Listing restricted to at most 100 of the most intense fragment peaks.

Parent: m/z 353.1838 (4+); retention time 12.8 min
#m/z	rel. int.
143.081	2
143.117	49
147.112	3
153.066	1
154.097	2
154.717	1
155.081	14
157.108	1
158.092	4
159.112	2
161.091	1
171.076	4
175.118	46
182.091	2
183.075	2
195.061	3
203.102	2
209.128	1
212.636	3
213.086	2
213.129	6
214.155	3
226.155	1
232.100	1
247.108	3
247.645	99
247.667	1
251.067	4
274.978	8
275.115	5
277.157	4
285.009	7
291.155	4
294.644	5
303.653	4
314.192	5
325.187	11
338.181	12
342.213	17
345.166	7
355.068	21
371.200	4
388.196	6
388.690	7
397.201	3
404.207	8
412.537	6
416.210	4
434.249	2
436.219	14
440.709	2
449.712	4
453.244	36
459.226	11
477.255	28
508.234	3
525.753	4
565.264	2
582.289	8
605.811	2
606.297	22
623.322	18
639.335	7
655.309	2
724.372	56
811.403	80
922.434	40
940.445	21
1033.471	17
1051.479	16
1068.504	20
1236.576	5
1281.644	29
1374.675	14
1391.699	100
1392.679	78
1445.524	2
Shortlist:
- QAK(me)QESTEYRR, 0.90
Cleavages seen: 9 of 10 | Source protein: Vimentin (VIM, P08670) | Protein's organism: Homo sapiens | Measured neutral mass: 1408.706 Da | Order taken from the database: Y9-R10
Peak labels:
m/z 175.118: y(1)
m/z 247.645: y(3)^2+
m/z 623.322: y(4)
m/z 724.372: y(5)
m/z 811.403: y(6)
m/z 940.445: y(7)
m/z 1068.504: y(8)
m/z 605.811: y(9)^2+
m/z 404.207: y(9)^3+
m/z 1281.644: y(10)
m/z 342.213: b(3)
m/z 412.537: b(10)^3+
m/z 157.108: y(1)-H2O
m/z 158.092: y(1)-NH3
m/z 314.192: y(2)-NH3
m/z 477.255: y(3)-NH3
m/z 606.297: y(4)-NH3
m/z 303.653: y(4)-NH3^2+
m/z 397.201: y(6)-H2O^2+
m/z 922.434: y(7)-H2O
m/z 1051.479: y(8)-NH3
m/z 525.753: y(8)-H2O^2+
m/z 182.091: b(2)-H2O
m/z 183.075: b(2)-NH3
m/z 325.187: b(3)-NH3
m/z 453.244: b(4)-NH3
m/z 582.289: b(5)-NH3
m/z 291.155: b(5)-H2O^2+
m/z 449.712: b(8)-H2O^2+
m/z 214.155: internal-AK(me)

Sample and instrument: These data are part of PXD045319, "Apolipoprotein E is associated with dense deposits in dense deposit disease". The sample material stems from Homo sapiens. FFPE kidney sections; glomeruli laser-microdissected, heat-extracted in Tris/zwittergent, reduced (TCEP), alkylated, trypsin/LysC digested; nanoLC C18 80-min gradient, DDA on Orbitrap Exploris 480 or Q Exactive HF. Recorded for this sample: material: laser-microdissected glomeruli (FFPE kidney biopsy); clinical group: dense deposit disease. Proteins were digested with trypsin.